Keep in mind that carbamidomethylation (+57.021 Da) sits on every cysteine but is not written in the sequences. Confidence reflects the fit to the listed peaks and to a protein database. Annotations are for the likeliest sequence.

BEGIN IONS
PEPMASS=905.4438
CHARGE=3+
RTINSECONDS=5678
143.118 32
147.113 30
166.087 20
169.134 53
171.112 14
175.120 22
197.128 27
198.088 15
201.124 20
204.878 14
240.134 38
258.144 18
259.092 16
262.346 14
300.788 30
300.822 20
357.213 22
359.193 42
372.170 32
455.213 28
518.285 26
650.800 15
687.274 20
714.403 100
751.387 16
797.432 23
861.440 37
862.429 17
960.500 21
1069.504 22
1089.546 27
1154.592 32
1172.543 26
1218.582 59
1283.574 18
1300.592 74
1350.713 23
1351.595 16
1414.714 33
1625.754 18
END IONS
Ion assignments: y1 = 147.113, int(PV-CO) = 169.134, int(PV) = 197.128, b2-H2O = 240.134, b2 = 258.144, int(EE) = 259.092, b3 = 357.213, int(PVEE) = 455.213, y4 = 518.285, b10^2 = 650.800, y6 = 714.403, b6 = 751.387, y7 = 861.440, y21^3 = 862.429, y8 = 960.500, y9 = 1089.546, y10-CH4SO = 1154.592, b9 = 1172.543, y10 = 1218.582, b10-NH3 = 1283.574, b10 = 1300.592, y12-CH4SO = 1350.713, y12 = 1414.714, b13 = 1625.754
ID: EKVWAHYEEQPVEEVM[+15.9949]PVLEEK
ID confidence: 99%
PTMs: oxidation on M16; Chemical formula: C122H184N28O40S; Theoretical neutral mass: 2713.2945 Da; Share of listed intensity explained: 68%; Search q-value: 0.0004; Precursor neutral mass: 2713.310 Da

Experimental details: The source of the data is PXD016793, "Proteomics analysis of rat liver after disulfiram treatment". The material is from Rattus norvegicus. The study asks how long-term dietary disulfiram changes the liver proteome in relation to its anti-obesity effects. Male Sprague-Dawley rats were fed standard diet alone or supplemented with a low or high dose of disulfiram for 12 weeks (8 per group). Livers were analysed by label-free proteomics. Conditions of this sample: strain: Sprague-Dawley; material: liver; treatment: disulfiram; dose: 100 mg/kg body weight; medium: standard diet; time: 12 weeks. Digest: trypsin. Fragmentation: HCD; instrument: Q Exactive.